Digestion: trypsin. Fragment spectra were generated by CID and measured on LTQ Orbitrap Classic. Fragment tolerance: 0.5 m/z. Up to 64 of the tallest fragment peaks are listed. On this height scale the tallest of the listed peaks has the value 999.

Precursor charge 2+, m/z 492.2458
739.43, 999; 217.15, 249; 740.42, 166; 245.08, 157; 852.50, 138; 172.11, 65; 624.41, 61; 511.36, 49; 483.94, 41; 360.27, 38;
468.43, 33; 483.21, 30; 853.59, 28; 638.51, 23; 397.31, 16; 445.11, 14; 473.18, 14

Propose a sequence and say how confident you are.
MIDINSYK
P(correct): 99%

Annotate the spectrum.
217.15 (a_2); 245.08 (b_2); 360.27 (b_3); 397.31 (y_3); 483.21 (precursor-H2O(2+)); 511.36 (y_4); 624.41 (y_5); 739.43 (y_6); 740.42 (y_6 M+1); 852.50 (y_7); 853.59 (y_7 M+1)

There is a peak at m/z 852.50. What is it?
The ion at m/z 852.50 is y_7, corresponding to the last 7 residues (IDINSYK), charge 1+.